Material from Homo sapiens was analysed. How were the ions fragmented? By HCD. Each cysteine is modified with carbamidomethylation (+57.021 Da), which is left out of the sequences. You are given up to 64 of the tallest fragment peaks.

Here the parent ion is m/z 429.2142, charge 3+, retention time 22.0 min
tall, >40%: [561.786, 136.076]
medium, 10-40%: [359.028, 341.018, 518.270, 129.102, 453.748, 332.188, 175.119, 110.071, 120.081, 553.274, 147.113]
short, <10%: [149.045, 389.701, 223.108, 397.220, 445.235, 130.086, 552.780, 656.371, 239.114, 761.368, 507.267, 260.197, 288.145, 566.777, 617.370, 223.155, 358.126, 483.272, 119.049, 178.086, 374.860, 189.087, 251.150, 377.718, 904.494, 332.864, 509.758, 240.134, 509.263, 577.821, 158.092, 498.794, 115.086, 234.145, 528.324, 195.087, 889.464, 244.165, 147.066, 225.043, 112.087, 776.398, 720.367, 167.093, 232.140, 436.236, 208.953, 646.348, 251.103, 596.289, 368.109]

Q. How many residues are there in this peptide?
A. 10 residues long.

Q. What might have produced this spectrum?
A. YSEKDRFQGR, probability 99%

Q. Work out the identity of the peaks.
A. 112.087 [immonium R-NH3], 120.081 [immonium F], 136.076 [immonium Y], 158.092 [y1-NH3], 175.119 [y1], 223.108 [a2], 232.140 [y2], 251.103 [b2], 332.188 [y5++], 374.860 [y9+++], 389.701 [y6++], 445.235 [y7-NH3++], 453.748 [y7++], 507.267 [y4], 509.263 [y8-H2O++], 509.758 [y8-NH3++], 518.270 [y8++], 552.780 [y9-H2O++], 553.274 [y9-NH3++], 561.786 [y9++], 889.464 [y7-NH3]